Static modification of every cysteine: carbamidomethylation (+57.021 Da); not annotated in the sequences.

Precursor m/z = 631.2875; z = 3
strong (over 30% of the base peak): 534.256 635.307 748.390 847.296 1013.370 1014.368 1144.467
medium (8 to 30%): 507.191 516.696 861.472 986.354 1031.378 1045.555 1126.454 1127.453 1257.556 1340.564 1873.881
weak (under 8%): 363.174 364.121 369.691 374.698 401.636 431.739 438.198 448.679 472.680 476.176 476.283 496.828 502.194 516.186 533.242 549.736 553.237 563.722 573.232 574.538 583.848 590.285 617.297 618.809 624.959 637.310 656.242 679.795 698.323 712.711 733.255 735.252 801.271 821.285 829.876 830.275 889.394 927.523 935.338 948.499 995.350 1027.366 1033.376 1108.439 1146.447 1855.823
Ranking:
* EDHMYGNPSIITGSTNR - high
Mods: none; Calculated monoisotopic mass: 1890.8530 Da; Precursor error: -6.5 ppm; Explained intensity: 77%; Cleavages seen: 7 of 16; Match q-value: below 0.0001; From protein: DUF300-domain-containing protein (PDIGIT_LOCUS4298, A0A9W4U8G9); Position in protein: 453-469; Species: Periconia digitata; Stretches of unproven order: E1-G6, G13-R17
Peak labels:
364.121  b3-H2O
374.698  y7++
472.680  b8++
507.191  b9-H2O++
516.186  b9++
534.256  y5
563.722  b10-H2O++
617.297  y6-H2O
635.307  y6
679.795  b12++
733.255  b6
748.390  y7
830.275  b7-NH3
847.296  b7
861.472  y8
948.499  y9
1013.370  b9-H2O
1014.368  b9-NH3
1031.378  b9
1045.555  y10
1126.454  b10-H2O
1127.453  b10-NH3
1144.467  b10
1257.556  b11
1340.564  b12-H2O

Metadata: Sampled organism(s): Periconia digitata. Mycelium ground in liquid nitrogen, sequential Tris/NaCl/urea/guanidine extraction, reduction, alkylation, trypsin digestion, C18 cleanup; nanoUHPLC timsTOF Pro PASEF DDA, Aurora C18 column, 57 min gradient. Experimental condition: strain: Y3 (CNCM I-4278); material: mycelium. Proteolytic enzyme: trypsin. Which instrument? timsTOF Pro.